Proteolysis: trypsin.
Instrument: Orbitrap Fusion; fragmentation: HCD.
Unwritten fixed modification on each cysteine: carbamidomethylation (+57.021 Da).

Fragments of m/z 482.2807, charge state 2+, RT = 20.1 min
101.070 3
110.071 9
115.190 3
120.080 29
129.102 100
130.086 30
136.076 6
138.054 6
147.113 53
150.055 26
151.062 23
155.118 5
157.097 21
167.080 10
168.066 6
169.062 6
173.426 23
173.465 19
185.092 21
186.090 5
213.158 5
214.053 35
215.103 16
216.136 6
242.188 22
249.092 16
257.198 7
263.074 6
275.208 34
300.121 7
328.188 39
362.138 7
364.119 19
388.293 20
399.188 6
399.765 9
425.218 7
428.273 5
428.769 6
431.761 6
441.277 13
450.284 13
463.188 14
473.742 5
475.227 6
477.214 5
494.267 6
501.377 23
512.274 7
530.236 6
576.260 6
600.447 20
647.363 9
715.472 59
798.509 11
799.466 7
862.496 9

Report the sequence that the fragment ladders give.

Precursor at m/z 482.2807 and 2+, hence neutral mass 962.547 Da.

y ions in order from the C-terminus, measured from water plus a proton (19.018):
y1 147.113: +128.095 = K
y2 275.208: +128.095 = K
y3 388.293: +113.085 = L/I
y4 501.377: +113.084 = L/I
y5 600.447: +99.070 = V
y6 715.472: +115.025 = D
y7 862.496: +147.024 = M(+15.99)
From the last y ion to the whole peptide (MH+): 101.06 = T

From the N-terminus, the b series, with one proton (1.007) as its origin:
b2 249.092: +248.085 = a gap consistent with M(+15.99) + T
b3 364.119: +115.027 = D
b4 463.188: +99.069 = V

The sequence assigned to this spectrum is TM[+15.9949]DVLLKK, and its computed mass is 962.547 Da. Telling L from I takes more than these masses.

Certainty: 99%
Identified fragments: {"y1-H2O": 129.102, "y1-NH3": 130.086, "y1": 147.113, "b2-CH4SO": 185.092, "b2": 249.092, "y2-H2O": 257.198, "y2": 275.208, "b3-CH4SO": 300.121, "internal DVL": 328.188, "internal M[+15.9949]DV": 362.138, "b3": 364.119, "y3": 388.293, "b4-CH4SO": 399.188, "y7^2+": 431.761, "precursor-CH4SO^2+": 450.284, "b4": 463.188, "internal M[+15.9949]DVL": 475.227, "y4": 501.377, "b5-CH4SO": 512.274, "y5": 600.447, "y6": 715.472, "y7-CH4SO": 798.509, "y7": 862.496}